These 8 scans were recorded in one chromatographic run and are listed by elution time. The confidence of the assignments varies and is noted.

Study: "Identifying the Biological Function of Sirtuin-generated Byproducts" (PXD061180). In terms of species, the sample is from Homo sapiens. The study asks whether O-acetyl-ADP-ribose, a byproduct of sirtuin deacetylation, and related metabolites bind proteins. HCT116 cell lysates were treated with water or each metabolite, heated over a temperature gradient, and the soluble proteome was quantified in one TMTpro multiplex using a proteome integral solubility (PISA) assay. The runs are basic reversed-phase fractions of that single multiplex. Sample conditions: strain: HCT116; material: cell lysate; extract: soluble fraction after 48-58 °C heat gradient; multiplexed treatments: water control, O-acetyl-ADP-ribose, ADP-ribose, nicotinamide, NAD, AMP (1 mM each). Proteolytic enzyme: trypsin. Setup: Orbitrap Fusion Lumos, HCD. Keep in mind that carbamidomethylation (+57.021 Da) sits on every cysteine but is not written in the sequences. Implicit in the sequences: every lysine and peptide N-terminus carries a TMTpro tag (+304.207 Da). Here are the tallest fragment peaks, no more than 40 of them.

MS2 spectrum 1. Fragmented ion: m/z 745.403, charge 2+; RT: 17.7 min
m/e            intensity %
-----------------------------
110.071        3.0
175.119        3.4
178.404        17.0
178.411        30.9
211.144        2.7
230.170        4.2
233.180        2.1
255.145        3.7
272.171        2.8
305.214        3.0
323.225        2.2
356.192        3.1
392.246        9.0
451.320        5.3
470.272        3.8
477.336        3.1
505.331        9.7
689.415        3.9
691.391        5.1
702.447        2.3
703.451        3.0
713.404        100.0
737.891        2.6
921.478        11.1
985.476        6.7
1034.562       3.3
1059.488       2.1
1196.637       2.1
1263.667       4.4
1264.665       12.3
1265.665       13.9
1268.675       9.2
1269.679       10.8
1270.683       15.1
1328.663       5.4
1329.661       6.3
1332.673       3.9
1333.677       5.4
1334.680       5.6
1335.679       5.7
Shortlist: {"SLPSPM[Oxidation]SPTPR": 0.85, "something else": 0.15}
Annotated peaks: 175.119 is y1 | 255.145 is y2-NH3 | 272.171 is y2 | 305.214 is whole tag | 356.192 is y3-NH3 | 392.246 is b1 | 470.272 is y4 | 477.336 is a2 | 505.331 is b2 | 689.415 is b4 | 713.404 is prec-CH4SO++ | 921.478 is y9-CH4SO | 985.476 is y9 | 1034.562 is y10-CH4SO

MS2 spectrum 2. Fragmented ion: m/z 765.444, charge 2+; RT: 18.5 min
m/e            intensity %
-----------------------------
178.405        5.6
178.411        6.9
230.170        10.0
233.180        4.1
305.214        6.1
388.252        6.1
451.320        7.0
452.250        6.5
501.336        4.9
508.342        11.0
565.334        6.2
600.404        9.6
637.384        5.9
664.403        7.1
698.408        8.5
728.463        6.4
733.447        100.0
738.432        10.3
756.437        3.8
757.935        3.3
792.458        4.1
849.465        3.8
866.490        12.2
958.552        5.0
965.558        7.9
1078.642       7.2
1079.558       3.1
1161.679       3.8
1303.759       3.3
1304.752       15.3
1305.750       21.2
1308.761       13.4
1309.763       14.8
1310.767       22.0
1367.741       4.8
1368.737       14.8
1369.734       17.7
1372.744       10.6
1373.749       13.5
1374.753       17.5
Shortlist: {"M[Oxidation]LVQTEGK": 0.99}
Annotated peaks: 305.214 is whole tag | 451.320 is y1 | 452.250 is b1 | 501.336 is b2-CH4SO | 508.342 is y2 | 565.334 is b2 | 600.404 is b3-CH4SO | 637.384 is y3 | 664.403 is b3 | 728.463 is b4-CH4SO | 733.447 is prec-CH4SO++ | 738.432 is y4 | 756.437 is prec-H2O++ | 792.458 is b4 | 849.465 is y5-NH3 | 866.490 is y5 | 958.552 is b6-CH4SO | 965.558 is y6 | 1078.642 is y7

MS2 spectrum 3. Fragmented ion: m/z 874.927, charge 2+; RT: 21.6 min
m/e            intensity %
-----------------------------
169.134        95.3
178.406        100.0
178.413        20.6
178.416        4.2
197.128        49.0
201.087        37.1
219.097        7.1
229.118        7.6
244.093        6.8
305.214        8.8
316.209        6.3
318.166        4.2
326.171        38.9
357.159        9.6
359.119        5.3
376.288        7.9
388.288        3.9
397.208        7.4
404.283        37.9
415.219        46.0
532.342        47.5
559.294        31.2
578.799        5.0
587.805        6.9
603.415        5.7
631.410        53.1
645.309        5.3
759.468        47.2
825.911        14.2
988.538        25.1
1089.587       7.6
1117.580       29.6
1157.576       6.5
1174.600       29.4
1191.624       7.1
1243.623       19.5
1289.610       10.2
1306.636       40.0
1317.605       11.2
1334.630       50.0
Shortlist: {"VQVQDNEGCPVEA": 0.99}
Annotated peaks: 169.134 is internal PV-CO | 197.128 is internal PV | 201.087 is y2-H2O | 219.097 is y2 | 229.118 is internal VE | 244.093 is internal QD | 305.214 is whole tag | 318.166 is y3 | 326.171 is internal PVE | 357.159 is internal CPV | 359.119 is internal DNE | 376.288 is a1 | 397.208 is y4-H2O | 404.283 is b1 | 415.219 is y4 | 532.342 is b2 | 603.415 is a3 | 631.410 is b3 | 759.468 is b4 | 988.538 is b6 | 1089.587 is a7 | 1117.580 is b7 | 1157.576 is b8-NH3 | 1174.600 is b8 | 1306.636 is a9 | 1317.605 is b9-NH3 | 1334.630 is b9

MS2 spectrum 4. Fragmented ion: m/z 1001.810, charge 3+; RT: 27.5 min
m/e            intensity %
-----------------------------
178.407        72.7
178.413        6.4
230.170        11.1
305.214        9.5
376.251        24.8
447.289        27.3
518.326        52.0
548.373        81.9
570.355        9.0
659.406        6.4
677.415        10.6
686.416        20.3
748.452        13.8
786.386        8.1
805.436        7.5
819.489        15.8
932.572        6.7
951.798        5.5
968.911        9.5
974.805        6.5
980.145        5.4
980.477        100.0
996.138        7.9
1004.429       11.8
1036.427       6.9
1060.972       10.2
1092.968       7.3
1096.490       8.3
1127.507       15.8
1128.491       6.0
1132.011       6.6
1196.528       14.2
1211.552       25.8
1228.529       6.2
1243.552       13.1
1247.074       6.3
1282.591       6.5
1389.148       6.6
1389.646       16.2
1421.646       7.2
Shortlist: {"AAAPAPEEEM[Oxidation]DECEQALAAEPK plus a sodium ion in place of a proton (+21.982 Da), site not determined": 0.40, "something else": 0.60}
Annotated peaks: 305.214 is whole tag | 376.251 is b1 | 447.289 is b2 | 518.326 is b3 | 548.373 is y2 | 659.406 is y3-H2O | 677.415 is y3 | 686.416 is b5 | 748.452 is y4 | 786.386 is y11++ | 819.489 is y5 | 932.572 is y6 | 980.477 is prec-CH4SO+++ | 996.138 is prec-NH3+++ | 1211.552 is y19-CH4SO++ | 1243.552 is y19++

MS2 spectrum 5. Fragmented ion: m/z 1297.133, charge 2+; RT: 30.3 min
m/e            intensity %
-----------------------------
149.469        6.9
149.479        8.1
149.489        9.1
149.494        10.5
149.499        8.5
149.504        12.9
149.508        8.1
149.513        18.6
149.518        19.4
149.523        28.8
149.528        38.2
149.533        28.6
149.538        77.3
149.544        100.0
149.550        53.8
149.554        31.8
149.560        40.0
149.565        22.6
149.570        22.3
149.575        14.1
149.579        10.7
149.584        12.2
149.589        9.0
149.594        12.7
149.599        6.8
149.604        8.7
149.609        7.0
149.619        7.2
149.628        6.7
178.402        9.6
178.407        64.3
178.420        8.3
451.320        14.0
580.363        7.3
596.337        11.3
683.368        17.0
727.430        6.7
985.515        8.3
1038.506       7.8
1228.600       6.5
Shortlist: {"SGFSPEEAQQQDEEFEK": 0.90}
Annotated peaks: 451.320 is y1 | 580.363 is y2 | 596.337 is b3 | 683.368 is b4 | 727.430 is y3 | 985.515 is y5 | 1038.506 is b7 | 1228.600 is y7

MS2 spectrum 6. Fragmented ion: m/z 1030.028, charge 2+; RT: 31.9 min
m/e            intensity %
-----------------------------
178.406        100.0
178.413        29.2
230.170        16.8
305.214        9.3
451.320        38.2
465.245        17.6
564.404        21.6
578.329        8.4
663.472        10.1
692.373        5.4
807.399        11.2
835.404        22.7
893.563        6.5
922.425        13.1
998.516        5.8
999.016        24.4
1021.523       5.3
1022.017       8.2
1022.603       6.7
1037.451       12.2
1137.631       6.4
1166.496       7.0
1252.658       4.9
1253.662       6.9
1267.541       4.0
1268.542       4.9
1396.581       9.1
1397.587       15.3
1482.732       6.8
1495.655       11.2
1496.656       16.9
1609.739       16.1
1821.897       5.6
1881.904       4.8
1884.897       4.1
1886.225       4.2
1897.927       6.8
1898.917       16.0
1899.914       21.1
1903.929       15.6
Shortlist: {"CLNDDDETEVLK": 0.99}
Annotated peaks: 305.214 is whole tag | 451.320 is y1 | 465.245 is b1 | 564.404 is y2 | 578.329 is b2 | 663.472 is y3 | 692.373 is b3 | 807.399 is b4 | 893.563 is y5 | 922.425 is b5 | 1021.523 is prec-NH3++ | 1022.017 is prec-NH3++ iso1 | 1022.603 is y6 | 1037.451 is b6 | 1137.631 is y7 | 1166.496 is b7 | 1252.658 is y8 | 1253.662 is y8 iso1 | 1267.541 is b8 | 1268.542 is b8 iso1 | 1396.581 is b9 | 1397.587 is b9 iso1 | 1495.655 is b10 | 1496.656 is b10 iso1

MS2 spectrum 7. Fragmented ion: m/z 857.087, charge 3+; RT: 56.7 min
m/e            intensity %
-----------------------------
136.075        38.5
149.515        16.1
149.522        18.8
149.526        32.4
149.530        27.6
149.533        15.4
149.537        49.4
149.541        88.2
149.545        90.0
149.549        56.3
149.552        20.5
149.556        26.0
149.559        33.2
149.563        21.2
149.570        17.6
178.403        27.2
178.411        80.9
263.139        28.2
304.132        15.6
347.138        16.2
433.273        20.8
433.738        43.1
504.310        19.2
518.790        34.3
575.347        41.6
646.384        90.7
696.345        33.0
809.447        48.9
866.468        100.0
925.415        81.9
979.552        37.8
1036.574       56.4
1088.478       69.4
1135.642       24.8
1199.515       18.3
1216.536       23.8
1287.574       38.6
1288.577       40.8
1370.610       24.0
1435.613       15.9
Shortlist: {"QAAAYGLGVM[Oxidation]AQYGGDNYRPF": 0.99}
Annotated peaks: 136.075 is Y immonium | 263.139 is y2 | 304.132 is internal GVM[Oxidation] | 347.138 is internal M[Oxidation]AQ | 433.273 is b1 | 504.310 is b2 | 575.347 is b3 | 646.384 is b4 | 696.345 is y5 | 809.447 is b5 | 866.468 is b6 | 925.415 is y8 | 979.552 is b7 | 1036.574 is b8 | 1088.478 is y9 | 1135.642 is b9 | 1199.515 is y10-NH3 | 1216.536 is y10 | 1287.574 is y11 | 1288.577 is y11 iso1 | 1370.610 is y12-CH4SO

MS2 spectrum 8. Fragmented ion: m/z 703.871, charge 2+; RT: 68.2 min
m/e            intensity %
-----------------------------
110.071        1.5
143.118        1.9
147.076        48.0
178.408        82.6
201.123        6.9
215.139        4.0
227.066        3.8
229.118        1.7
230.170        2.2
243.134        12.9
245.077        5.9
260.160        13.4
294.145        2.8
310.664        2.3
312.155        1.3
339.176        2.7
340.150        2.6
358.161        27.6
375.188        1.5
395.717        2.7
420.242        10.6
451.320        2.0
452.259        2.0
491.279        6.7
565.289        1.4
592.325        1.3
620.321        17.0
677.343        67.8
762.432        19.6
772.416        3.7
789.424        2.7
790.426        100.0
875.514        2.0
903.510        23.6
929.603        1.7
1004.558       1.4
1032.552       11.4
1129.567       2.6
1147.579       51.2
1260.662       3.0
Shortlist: {"DAEGILEDLQ": 0.99}
Annotated peaks: 147.076 is y1 | 201.123 is internal DL-CO | 227.066 is internal ED-H2O | 229.118 is internal DL | 243.134 is y2-NH3 | 245.077 is internal ED | 260.160 is y2 | 358.161 is y3-NH3 | 375.188 is y3 | 420.242 is b1 | 491.279 is b2 | 592.325 is a3 | 620.321 is b3 | 677.343 is b4 | 762.432 is a5 | 772.416 is b5-H2O | 790.426 is b5 | 875.514 is a6 | 903.510 is b6 | 1004.558 is a7 | 1032.552 is b7 | 1129.567 is b8-H2O | 1147.579 is b8 | 1260.662 is b9